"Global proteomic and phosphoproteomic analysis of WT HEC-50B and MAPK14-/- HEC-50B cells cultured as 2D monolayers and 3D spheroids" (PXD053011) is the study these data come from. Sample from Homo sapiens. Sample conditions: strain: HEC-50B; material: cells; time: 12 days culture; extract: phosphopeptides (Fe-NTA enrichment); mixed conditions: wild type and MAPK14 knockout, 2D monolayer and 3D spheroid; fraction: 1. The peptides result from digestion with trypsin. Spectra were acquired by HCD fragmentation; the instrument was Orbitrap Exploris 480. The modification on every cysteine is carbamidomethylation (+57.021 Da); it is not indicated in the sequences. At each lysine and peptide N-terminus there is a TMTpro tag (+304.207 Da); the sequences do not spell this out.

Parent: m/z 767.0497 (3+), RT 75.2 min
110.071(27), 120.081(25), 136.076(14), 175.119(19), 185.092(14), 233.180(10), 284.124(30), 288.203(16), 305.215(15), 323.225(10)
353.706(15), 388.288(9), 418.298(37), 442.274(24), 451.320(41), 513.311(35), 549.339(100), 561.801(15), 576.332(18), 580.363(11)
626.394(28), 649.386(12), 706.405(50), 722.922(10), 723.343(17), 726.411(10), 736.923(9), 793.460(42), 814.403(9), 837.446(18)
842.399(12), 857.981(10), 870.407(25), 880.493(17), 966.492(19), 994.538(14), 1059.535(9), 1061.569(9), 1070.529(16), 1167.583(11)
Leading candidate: LMPFSNQLEMGS(ph)EK (near certain)
Formula: C85[13C]14H162N19[15N]4O32PS2
Mass error: -0.6 ppm
Matched intensity: 50%
Bond coverage: 7 of 13
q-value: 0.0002
Taxon: Homo sapiens
Observed mass: 2298.127 Da
Identified fragments:
ion	m/z
imm F	120.081
intact tag	305.215
y_4-H3PO4++	353.706
b_1+	418.298
y_1+	451.320
b_2+	549.339
y_2+	580.363
y_3-H3PO4+	649.386
y_4-H3PO4+	706.405
b_4+	793.460
y_5-H3PO4+	837.446
b_5+	880.493
y_6-H3PO4+	966.492
b_6+	994.538